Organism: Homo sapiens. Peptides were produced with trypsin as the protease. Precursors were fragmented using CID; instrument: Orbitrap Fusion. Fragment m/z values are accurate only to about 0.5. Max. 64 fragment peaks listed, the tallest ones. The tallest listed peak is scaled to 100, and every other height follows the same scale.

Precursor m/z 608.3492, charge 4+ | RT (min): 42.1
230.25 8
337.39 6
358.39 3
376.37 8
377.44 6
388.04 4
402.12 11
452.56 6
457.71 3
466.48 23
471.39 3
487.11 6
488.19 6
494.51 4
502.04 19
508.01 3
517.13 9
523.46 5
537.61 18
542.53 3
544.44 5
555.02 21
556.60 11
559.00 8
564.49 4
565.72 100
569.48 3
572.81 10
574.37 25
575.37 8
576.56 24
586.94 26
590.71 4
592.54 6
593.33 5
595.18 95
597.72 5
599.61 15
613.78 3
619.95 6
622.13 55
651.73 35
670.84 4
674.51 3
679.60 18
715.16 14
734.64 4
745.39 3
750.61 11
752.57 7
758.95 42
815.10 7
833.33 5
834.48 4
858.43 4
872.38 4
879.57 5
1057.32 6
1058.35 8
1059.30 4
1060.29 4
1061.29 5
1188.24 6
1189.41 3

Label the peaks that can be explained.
{"376.37": "y1", "574.37": "y3", "517.13": "y5++", "565.72": "y6++", "622.13": "y7++", "679.60": "y8++", "715.16": "y9++", "815.10": "y11++", "879.57": "y12++", "586.94": "y12+++", "544.44": "b3", "337.39": "b4++", "402.12": "b5++", "502.04": "b7++", "537.61": "b8++", "595.18": "b9++", "651.73": "b10++", "466.48": "b6++ or y4++", "750.61": "y10++ or b12++", "575.37": "y3 iso1"}

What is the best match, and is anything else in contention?
  [+229.1629]-RSAEEEAADLPTK[+229.1629]PTK[+229.1629]: firm

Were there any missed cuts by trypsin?
n = 1; after R1.